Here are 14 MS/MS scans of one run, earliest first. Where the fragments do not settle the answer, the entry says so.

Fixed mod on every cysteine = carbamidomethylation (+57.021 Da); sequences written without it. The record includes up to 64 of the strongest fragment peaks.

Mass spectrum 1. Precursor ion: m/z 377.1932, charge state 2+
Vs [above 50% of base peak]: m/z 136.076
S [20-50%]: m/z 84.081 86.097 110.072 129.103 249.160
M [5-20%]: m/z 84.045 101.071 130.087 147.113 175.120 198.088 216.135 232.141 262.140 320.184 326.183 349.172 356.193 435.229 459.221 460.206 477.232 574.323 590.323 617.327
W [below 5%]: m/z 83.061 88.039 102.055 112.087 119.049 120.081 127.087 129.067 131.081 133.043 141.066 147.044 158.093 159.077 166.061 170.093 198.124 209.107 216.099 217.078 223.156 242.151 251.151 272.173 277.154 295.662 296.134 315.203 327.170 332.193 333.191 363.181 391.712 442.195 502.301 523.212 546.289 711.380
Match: no reliable match

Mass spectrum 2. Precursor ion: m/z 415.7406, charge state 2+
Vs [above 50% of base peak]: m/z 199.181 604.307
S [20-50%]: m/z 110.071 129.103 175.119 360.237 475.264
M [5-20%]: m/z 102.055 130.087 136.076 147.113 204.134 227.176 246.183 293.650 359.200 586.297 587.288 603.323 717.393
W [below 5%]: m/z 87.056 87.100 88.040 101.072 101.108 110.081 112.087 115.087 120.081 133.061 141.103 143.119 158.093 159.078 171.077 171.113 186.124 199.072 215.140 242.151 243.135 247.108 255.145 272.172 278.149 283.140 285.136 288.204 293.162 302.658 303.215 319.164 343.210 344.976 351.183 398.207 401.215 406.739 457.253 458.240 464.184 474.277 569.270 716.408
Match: LIEDGKR
Probability correct: 0.95
Close rivals: none
Marked peaks: 88.040 immonium D; 101.108 immonium K; 102.055 immonium E; 112.087 immonium R-NH3; 158.093 y1-NH3; 175.119 y1; 186.124 int. GK; 199.181 a2; 215.140 int. IE-CO; 227.176 b2; 243.135 int. IE; 293.650 y5-H2O(2+); 302.658 y5(2+); 303.215 y2; 343.210 y3-NH3; 359.200 y6(2+); 360.237 y3; 406.739 parent-H2O(2+); 457.253 y4-H2O; 458.240 y4-NH3; 475.264 y4; 586.297 y5-H2O; 604.307 y5; 717.393 y6

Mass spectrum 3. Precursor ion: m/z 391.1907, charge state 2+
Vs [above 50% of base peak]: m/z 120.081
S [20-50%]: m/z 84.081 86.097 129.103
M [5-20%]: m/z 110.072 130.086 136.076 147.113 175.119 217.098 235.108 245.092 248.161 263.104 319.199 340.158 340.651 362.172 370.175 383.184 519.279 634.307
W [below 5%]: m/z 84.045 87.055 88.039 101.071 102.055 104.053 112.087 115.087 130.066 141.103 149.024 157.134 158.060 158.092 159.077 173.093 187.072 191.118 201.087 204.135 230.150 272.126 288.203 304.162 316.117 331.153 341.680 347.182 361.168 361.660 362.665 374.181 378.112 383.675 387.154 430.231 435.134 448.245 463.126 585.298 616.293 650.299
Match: FDAEATK
Probability correct: 0.95
Close rivals: none
Marked peaks: 84.045 immonium E-H2O; 84.081 immonium K-NH3; 88.039 immonium D; 102.055 immonium E; 120.081 immonium F; 129.103 y1-H2O; 130.086 y1-NH3; 147.113 y1; 159.077 int. DA-CO; 173.093 int. AT; 187.072 int. DA; 201.087 int. AE; 230.150 y2-H2O; 235.108 a2; 245.092 b2-H2O; 248.161 y2; 263.104 b2; 272.126 int. AEA; 316.117 int. DAE; 319.199 y3; 387.154 int. DAEA; 430.231 y4-H2O; 448.245 y4; 519.279 y5; 616.293 y6-H2O; 634.307 y6

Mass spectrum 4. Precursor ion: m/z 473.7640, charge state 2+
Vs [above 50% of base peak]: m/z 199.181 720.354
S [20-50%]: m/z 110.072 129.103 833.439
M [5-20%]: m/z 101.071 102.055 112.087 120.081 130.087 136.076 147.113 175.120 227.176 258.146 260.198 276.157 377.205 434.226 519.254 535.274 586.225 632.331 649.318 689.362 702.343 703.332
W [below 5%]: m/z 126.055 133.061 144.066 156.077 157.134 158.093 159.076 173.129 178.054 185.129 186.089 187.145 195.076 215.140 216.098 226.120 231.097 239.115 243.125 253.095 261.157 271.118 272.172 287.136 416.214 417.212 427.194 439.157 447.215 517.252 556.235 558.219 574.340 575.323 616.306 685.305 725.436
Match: IIANTGTEK
Probability correct: 0.99
Close rivals: none
Marked peaks: 102.055 immonium E; 129.103 y1-H2O; 130.087 y1-NH3; 147.113 y1; 157.134 int. IA-CO; 158.093 int. AN-CO; 159.076 int. TG; 185.129 int. IA; 186.089 int. AN; 199.181 a2; 216.098 int. NT; 227.176 b2; 231.097 int. TE; 258.146 y2-H2O; 276.157 y2; 287.136 int. ANT; 377.205 y3; 416.214 y4-H2O; 434.226 y4; 535.274 y5; 649.318 y6; 702.343 y7-H2O; 703.332 y7-NH3; 720.354 y7; 833.439 y8

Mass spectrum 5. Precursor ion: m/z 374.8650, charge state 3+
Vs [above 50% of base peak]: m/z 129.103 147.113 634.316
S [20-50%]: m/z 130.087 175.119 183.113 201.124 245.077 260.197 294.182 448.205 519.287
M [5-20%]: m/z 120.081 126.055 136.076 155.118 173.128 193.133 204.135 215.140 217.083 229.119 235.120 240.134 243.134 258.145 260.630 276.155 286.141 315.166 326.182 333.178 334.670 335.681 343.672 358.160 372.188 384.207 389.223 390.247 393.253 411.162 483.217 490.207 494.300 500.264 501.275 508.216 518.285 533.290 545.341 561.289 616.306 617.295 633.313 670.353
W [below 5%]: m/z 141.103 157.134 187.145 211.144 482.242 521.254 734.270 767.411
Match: KAGDQETVFK
Probability correct: 0.95
Close rivals: none
Marked peaks: 120.081 b3-H2O(2+); 129.103 y1-H2O; 130.087 y1-NH3; 147.113 y1; 183.113 b2-NH3; 240.134 b3-NH3; 294.182 y2; 372.188 b4; 393.253 y3; 482.242 b5-H2O; 483.217 b5-NH3; 494.300 y4

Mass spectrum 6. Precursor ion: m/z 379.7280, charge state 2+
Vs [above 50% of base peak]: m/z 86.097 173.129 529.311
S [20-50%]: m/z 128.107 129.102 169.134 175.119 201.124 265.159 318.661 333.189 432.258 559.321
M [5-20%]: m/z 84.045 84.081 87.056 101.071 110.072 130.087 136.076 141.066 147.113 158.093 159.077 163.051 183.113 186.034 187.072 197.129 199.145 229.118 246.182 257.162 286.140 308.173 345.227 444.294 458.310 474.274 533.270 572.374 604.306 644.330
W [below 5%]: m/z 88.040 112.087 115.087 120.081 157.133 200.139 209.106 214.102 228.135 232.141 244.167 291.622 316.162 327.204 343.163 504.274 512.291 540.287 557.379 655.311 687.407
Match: no peptide assigned

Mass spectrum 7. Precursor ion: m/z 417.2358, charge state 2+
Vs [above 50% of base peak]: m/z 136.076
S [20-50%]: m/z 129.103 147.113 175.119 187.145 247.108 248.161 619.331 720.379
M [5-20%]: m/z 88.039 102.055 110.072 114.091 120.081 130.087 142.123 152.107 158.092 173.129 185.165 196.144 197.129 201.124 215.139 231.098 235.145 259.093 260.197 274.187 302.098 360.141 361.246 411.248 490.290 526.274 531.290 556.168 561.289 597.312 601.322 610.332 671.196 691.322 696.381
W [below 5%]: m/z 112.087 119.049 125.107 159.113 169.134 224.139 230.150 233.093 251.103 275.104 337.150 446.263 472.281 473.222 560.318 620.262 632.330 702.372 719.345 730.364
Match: LTEELTK
Probability correct: 0.95
Close rivals: none
Marked peaks: 102.055 immonium E; 129.103 y1-H2O; 130.087 y1-NH3; 147.113 y1; 187.145 a2; 197.129 b2-H2O; 215.139 b2; 230.150 y2-H2O; 248.161 y2; 360.141 int. TEE; 361.246 y3; 472.281 y4-H2O; 473.222 b4; 490.290 y4; 601.322 y5-H2O; 619.331 y5; 702.372 y6-H2O; 720.379 y6
Probably co-isolated: YVGSM[+15.9949]VADVHR, charge 3, m/z 417.21; its peaks: 175.119 y1; 411.248 y3; 526.274 y4; 597.312 y5; 696.381 y6

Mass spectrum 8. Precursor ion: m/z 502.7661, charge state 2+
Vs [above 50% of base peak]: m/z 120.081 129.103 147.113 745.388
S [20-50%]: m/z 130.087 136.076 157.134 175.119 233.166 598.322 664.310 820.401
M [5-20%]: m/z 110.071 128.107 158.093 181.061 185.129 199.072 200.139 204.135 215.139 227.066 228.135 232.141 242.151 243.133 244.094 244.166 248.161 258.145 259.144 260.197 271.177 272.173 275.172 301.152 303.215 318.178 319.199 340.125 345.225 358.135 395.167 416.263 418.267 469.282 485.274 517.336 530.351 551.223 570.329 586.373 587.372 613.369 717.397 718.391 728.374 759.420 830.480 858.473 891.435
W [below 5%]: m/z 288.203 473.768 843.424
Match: LAGVLECSR
Probability correct: 0.85
Close rivals: none
Marked peaks: 157.134 a2; 158.093 y1-NH3; 175.119 y1; 185.129 b2; 242.151 b3; 551.223 y4; 664.310 y5; 820.401 y7; 891.435 y8

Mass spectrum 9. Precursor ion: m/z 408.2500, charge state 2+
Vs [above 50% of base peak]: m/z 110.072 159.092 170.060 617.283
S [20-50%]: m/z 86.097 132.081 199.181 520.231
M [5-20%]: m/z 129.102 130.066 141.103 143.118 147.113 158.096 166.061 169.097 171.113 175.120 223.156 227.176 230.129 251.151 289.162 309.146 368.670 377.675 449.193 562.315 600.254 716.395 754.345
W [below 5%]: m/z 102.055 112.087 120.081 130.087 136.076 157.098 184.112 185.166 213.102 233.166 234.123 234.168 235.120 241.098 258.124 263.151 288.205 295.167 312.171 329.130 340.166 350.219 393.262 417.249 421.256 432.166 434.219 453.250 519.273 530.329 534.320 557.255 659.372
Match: unknown
Seems to contain ions of: WAVLHPACGGR, charge 3, m/z 408.54; its peaks: 175.120 y1; 258.124 b2; 289.162 y3; 449.193 y4; 520.231 y5; 617.283 y6; 754.345 y7

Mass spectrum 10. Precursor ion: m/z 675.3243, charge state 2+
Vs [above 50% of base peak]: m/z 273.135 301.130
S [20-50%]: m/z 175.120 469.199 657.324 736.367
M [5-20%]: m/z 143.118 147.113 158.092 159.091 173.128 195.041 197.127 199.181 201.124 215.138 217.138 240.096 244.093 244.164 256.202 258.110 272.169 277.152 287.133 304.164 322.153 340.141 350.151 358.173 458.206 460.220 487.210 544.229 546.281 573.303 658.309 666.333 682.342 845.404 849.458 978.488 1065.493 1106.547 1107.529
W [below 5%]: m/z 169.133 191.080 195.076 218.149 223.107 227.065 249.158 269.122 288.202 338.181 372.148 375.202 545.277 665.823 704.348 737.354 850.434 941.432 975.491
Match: [-17.0265]-QSPLMQHCPLR
Probability correct: 0.35
Close rivals: none
Marked peaks: 158.092 y1-NH3; 175.120 y1; 288.202 y2; 545.277 y4; 666.333 parent-H2O(2+); 682.342 y5; 941.432 y7

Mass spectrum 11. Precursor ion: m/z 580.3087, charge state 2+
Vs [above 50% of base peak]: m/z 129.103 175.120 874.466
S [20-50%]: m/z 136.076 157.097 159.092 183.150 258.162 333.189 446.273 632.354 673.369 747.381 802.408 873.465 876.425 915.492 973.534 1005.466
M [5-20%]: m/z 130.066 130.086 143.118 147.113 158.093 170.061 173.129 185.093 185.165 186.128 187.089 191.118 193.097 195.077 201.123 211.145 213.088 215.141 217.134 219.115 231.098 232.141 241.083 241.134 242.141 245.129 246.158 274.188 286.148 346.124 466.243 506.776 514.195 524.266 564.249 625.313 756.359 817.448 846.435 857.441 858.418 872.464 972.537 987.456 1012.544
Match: FPLEGVNEVR
Probability correct: 0.95
Close rivals: none
Marked peaks: 158.093 y1-NH3; 175.120 y1; 217.134 a2; 245.129 b2; 274.188 y2; 506.776 y9(2+); 673.369 y6; 802.408 y7; 915.492 y8; 1012.544 y9
Probably co-isolated: GVEEDWLSAR, charge 2, m/z 581.28; its peaks: 157.097 b2; 246.158 y2; 333.189 y3; 446.273 y4; 632.354 y5; 747.381 y6; 876.425 y7; 1005.466 y8

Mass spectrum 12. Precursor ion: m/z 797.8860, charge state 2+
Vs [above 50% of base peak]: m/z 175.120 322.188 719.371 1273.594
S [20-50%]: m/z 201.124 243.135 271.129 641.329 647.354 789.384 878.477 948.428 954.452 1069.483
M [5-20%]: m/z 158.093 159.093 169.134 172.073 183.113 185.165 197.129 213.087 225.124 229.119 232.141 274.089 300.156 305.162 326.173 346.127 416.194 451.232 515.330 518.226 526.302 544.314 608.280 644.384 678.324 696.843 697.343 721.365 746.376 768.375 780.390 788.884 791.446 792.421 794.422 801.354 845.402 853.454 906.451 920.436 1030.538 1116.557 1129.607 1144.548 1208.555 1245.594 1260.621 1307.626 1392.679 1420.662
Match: no peptide assigned

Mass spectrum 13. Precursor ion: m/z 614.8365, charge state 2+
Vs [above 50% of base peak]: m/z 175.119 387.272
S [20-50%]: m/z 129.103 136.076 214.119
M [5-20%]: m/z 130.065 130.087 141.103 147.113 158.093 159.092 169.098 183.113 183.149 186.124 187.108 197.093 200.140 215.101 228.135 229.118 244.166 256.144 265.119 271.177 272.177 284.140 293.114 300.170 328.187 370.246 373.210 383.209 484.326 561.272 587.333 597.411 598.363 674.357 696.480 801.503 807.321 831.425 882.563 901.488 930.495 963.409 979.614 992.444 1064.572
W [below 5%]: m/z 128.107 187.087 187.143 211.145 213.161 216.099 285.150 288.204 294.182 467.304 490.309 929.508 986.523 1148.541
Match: DVINLIGMPEK
Probability correct: 0.90
Close rivals: none
Marked peaks: 129.103 y1-H2O; 130.087 y1-NH3; 147.113 y1; 187.108 a2; 197.093 b2-H2O; 215.101 b2; 328.187 b3; 373.210 y3; 561.272 y5; 674.357 y6; 901.488 y8

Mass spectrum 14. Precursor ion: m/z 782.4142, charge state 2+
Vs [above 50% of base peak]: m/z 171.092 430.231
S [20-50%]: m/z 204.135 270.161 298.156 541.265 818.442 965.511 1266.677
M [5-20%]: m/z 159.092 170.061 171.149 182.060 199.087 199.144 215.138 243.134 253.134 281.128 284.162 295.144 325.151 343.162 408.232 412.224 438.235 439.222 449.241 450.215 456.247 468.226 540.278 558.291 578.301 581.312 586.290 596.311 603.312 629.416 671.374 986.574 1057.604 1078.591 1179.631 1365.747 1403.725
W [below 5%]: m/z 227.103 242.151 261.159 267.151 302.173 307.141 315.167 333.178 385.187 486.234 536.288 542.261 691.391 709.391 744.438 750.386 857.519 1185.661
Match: unidentified

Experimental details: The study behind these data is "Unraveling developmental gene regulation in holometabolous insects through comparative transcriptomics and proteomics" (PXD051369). The specimen is from Bombyx mori. Conditions of this sample: material: whole animal; time: pupa, day 3 post-pupation; stage: pupa. Proteolytic enzyme: trypsin. Instrument = Orbitrap Exploris 480; fragmentation = HCD.